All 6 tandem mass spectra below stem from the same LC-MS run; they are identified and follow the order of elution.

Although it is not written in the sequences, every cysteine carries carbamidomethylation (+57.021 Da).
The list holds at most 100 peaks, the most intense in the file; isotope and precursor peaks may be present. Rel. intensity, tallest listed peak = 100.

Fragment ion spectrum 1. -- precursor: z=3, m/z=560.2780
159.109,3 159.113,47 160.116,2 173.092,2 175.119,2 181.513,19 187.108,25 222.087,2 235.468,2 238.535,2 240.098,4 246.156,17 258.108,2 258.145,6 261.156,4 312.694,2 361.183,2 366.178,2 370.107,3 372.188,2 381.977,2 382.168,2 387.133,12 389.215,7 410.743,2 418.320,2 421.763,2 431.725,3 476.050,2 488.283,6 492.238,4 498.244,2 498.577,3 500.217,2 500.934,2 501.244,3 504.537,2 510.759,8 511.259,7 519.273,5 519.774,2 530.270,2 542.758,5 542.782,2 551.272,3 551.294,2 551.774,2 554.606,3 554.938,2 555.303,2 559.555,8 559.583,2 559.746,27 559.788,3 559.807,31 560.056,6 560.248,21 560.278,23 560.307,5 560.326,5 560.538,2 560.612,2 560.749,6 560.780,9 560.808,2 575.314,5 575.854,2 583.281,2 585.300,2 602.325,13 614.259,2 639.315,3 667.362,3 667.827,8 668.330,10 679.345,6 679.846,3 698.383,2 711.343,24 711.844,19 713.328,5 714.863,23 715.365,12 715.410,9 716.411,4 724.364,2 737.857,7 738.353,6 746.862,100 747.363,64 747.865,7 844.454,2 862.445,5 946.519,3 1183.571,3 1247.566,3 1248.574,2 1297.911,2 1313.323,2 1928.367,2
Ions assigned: [(175.119, "y1 +R"), (246.156, "y2 +A"), (361.183, "y3 +D"), (575.314, "y5 +TL"), (639.315, "y11++"), (667.827, "y12++ +G"), (711.343, "y13++ +S"), (746.862, "y14++ +A"), (498.244, "y14+++"), (187.108, "b2 +SV"), (258.145, "b3 +A"), (679.345, "y13-CH4SO++"), (714.863, "y14-CH4SO++"), (737.857, "y14-H2O++"), (159.113, "a2"), (554.606, "p-NH3+++"), (560.278, "p+++"), (160.116, "a2 M+1"), (498.577, "y14+++ M+1"), (554.938, "p-NH3+++ M+1"), (668.330, "y12++ M+1"), (679.846, "y13-CH4SO++ M+1"), (711.844, "y13++ M+1"), (715.365, "y14-CH4SO++ M+1"), (738.353, "y14-H2O++ M+1"), (747.363, "y14++ M+1"), (747.865, "y14++ M+2")]
Proposed sequence: SVASGLRDGNM[Oxidation]TLDAR (99%)
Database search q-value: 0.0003
Residues the ladder does not order: S1-V2, L6-M11, T12-L13

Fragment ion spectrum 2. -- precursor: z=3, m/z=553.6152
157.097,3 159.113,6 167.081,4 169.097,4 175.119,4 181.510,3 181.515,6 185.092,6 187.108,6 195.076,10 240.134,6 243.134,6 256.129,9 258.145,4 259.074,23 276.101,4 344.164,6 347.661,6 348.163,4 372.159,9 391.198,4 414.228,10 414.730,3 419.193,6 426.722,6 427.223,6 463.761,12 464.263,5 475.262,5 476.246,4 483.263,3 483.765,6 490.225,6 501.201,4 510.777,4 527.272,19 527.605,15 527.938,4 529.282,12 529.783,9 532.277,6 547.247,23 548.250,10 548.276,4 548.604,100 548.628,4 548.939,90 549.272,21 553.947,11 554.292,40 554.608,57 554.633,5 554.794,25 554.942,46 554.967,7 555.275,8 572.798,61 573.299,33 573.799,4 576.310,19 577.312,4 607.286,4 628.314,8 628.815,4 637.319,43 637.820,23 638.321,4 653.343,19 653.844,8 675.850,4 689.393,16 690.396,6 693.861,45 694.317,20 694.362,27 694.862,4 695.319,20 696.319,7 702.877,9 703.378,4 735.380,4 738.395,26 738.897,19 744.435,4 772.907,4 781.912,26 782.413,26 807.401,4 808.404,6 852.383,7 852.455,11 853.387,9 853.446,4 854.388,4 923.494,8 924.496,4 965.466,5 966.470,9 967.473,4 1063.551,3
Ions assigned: [(476.246, "y5"), (607.286, "y6 +M"), (694.317, "y7 +S"), (347.661, "y7++"), (807.401, "y8 +L"), (426.722, "b8++"), (483.263, "b9++ +L"), (187.108, "y2-NH3"), (348.163, "y7++ M+1"), (427.223, "b8++ M+1")]
Proposed sequence: FKHDAPGVLSMANSGK (90%)
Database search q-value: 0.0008
Residues the ladder does not order: F1-V8, A12-K16
Likely interfering peptide: IHQEETGGLFGGGGGDK [z=3] - y6 490.225, y7 547.247, b8 852.383, b9 965.466

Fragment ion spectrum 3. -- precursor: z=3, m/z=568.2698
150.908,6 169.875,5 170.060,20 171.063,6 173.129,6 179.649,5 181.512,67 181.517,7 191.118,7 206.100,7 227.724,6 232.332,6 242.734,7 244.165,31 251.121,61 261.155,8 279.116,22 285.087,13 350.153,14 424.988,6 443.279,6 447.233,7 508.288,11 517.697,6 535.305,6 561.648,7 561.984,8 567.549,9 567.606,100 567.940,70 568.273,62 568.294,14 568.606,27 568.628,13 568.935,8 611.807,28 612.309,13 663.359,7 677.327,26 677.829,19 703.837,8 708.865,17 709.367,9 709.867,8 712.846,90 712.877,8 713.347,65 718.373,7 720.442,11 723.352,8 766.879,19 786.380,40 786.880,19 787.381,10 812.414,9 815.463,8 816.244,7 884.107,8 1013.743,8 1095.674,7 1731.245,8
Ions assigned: [(718.373, "y7"), (611.807, "y11++"), (677.327, "y12++ +M"), (712.846, "y13++ +A"), (786.380, "y14++ +F"), (279.116, "b2 +MF"), (350.153, "b3 +A"), (703.837, "y13-H2O++"), (251.121, "a2"), (568.273, "p+++"), (568.606, "p+++ M+1"), (568.935, "p+++ M+2"), (612.309, "y11++ M+1"), (677.829, "y12++ M+1"), (713.347, "y13++ M+1"), (786.880, "y14++ M+1"), (787.381, "y14++ M+2")]
Proposed sequence: MFAMFDKNGNGTIEK (90%)
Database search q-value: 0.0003
Residues the ladder does not order: F5-N8, G9-K15

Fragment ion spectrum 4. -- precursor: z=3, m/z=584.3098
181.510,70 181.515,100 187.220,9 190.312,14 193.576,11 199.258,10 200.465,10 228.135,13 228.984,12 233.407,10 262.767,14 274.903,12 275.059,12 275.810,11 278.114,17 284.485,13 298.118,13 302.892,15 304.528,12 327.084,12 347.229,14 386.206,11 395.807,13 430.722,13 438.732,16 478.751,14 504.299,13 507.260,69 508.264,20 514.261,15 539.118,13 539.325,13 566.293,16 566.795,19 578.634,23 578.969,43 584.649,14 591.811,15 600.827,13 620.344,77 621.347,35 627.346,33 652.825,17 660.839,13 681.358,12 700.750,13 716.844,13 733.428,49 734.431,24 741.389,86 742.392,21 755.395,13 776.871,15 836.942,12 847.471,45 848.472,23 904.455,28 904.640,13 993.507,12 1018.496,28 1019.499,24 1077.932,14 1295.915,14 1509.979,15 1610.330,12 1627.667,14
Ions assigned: [(347.229, "y3 +TVK"), (507.260, "y4 +C"), (620.344, "y5 +L"), (733.428, "y6 +L"), (847.471, "y7 +N"), (514.261, "b4"), (627.346, "b5 +I"), (741.389, "b6 +N"), (904.455, "b7 +Y"), (1018.496, "b8 +N"), (566.293, "b9++ +L"), (993.507, "y8-NH3"), (578.634, "p-NH3+++"), (508.264, "y4 M+1"), (566.795, "b9++ M+1"), (578.969, "p-NH3+++ M+1"), (621.347, "y5 M+1"), (734.431, "y6 M+1"), (742.392, "b6 M+1"), (848.472, "y7 M+1"), (1019.499, "b8 M+1")]
Proposed sequence: LERDINYNLLCTVK (99%)
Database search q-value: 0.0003
Residues the ladder does not order: L1-D4, T12-K14

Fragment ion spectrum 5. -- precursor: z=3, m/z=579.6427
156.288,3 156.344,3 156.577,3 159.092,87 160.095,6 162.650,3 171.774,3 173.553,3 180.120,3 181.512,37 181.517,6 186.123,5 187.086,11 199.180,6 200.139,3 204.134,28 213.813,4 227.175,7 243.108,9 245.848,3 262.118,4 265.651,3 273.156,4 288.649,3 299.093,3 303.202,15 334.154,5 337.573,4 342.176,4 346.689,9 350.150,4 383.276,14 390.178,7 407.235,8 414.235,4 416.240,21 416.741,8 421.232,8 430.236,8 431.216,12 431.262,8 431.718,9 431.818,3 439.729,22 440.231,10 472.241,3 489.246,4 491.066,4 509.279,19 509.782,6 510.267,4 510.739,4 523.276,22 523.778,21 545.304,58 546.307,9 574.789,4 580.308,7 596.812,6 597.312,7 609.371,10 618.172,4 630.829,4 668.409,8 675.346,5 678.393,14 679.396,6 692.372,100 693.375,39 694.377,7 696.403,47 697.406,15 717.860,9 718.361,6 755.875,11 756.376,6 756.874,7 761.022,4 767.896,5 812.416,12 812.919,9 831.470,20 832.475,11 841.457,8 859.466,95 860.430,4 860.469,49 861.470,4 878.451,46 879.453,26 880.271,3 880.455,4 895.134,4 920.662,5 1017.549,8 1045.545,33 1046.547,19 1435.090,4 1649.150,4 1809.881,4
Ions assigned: [(204.134, "y2 +GK"), (303.202, "y3 +V"), (431.262, "y4 +Q"), (545.304, "y5 +N"), (273.156, "y5++"), (692.372, "y6 +F"), (346.689, "y6++"), (878.451, "y7 +W"), (439.729, "y7++"), (755.875, "y12++"), (812.416, "y13++ +L"), (227.175, "b2 +IL"), (383.276, "b3 +R"), (609.371, "b5 +PE"), (696.403, "b6 +S"), (859.466, "b7 +Y"), (430.236, "b7++"), (1045.545, "b8 +W"), (523.276, "b8++"), (596.812, "b9++ +F"), (717.860, "b11++ +NQ"), (186.123, "y2-H2O"), (414.235, "y4-NH3"), (675.346, "y6-NH3"), (431.216, "y7-NH3++"), (678.393, "b6-H2O"), (841.457, "b7-H2O"), (421.232, "b7-H2O++"), (199.180, "a2"), (668.409, "a6"), (831.470, "a7"), (1017.549, "a8"), (243.108, "int NQ"), (262.118, "int FN"), (334.154, "int WF"), (342.176, "int NQV"), (350.150, "int YW"), (390.178, "int FNQ"), (489.246, "int FNQV"), (159.092, "imm W"), (160.095, "imm W M+1"), (431.718, "y7-NH3++ M+1"), (440.231, "y7++ M+1"), (523.778, "b8++ M+1"), (546.307, "y5 M+1"), (597.312, "b9++ M+1"), (679.396, "b6-H2O M+1"), (693.375, "y6 M+1"), (694.377, "y6 M+2"), (697.406, "b6 M+1"), (718.361, "b11++ M+1"), (756.376, "y12++ M+1"), (756.874, "y12++ M+2"), (812.919, "y13++ M+1"), (832.475, "a7 M+1"), (860.469, "b7 M+1"), (861.470, "b7 M+2"), (879.453, "y7 M+1"), (880.455, "y7 M+2"), (1046.547, "b8 M+1")]
Proposed sequence: ILRPESYWFNQVGK (99%)
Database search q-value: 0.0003
Residues the ladder does not order: P4-E5, G13-K14

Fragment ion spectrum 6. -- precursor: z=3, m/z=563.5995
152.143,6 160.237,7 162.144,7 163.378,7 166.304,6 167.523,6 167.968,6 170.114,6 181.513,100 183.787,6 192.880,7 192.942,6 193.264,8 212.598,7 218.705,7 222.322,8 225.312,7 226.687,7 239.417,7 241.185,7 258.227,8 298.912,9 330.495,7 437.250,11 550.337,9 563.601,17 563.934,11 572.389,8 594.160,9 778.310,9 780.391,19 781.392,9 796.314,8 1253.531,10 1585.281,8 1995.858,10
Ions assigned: [(437.250, "y3 +VYR"), (550.337, "y4 +I"), (780.391, "y6 +DD"), (796.314, "b7"), (778.310, "b7-H2O"), (563.601, "p+++"), (563.934, "p+++ M+1"), (781.392, "y6 M+1")]
Proposed sequence: MSPETYSLDDIVYR (90%)
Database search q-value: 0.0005
Residues the ladder does not order: M1-S7, V12-R14

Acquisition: The sample analysed here came from Chlamydomonas reinhardtii. Conditions of this sample: strain: CC-4422 (dhc1b-3, mt+); genotype: dhc1b-3 temperature-sensitive dynein-2 heavy chain mutant; material: cilia; treatment: 34 °C for 10 hours, in situ DSSO cross-linking; medium: Tris-acetate-phosphate (TAP); extract: DSSO cross-linked peptides, size exclusion chromatography fraction; fraction: SEC B12. Digestion protease: trypsin. Instrument of acquisition: Orbitrap Eclipse.